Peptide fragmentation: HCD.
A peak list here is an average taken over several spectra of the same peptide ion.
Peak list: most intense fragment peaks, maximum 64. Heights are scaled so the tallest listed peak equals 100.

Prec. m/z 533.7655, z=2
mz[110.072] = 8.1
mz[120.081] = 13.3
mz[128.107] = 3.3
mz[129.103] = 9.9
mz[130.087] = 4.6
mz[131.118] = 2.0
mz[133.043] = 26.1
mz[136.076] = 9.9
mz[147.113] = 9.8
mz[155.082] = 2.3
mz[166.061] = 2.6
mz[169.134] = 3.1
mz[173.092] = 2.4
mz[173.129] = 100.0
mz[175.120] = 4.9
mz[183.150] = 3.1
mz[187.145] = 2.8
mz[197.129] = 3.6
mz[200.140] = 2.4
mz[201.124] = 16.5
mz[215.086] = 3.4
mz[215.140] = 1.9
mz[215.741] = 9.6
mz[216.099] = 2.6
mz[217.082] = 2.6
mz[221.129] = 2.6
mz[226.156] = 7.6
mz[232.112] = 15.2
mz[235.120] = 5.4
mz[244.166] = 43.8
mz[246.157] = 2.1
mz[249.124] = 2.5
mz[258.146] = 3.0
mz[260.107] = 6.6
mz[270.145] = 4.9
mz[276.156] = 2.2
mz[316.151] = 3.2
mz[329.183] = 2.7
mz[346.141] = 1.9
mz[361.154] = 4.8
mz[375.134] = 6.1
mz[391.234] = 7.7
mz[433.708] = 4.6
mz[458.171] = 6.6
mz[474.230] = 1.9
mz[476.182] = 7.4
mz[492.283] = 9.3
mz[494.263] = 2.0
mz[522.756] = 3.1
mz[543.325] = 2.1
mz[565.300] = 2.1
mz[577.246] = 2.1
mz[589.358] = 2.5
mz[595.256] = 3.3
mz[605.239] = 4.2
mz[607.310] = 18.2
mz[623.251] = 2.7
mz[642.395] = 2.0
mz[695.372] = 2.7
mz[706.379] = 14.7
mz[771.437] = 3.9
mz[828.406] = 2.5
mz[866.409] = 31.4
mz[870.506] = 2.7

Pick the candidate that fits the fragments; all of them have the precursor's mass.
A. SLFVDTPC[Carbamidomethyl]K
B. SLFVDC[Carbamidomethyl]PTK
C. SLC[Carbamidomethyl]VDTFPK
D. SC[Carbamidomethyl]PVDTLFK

Candidate C: SLC[Carbamidomethyl]VDTFPK. Series b and y, matched ions: 4 for A, 4 for B, 10 for C and 1 for D.

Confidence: 0.99
Annotated peaks:
ion	m/z
Imm-F	120.081
y1-H2O	129.103
y1-NH3	130.087
Imm-C(cam)	133.043
y1	147.113
a2	173.129
b2	201.124
int DT	217.082
int TF-CO	221.129
y2-H2O	226.156
int C[Carbamidomethyl]V-CO	232.112
y2	244.166
int TF	249.124
int C[Carbamidomethyl]V	260.107
int VDT	316.151
b3	361.154
int C[Carbamidomethyl]VD	375.134
y3	391.234
y7²⁺	433.708
int C[Carbamidomethyl]VDT	476.182
y4	492.283
y5	607.310
y6	706.379
y7	866.409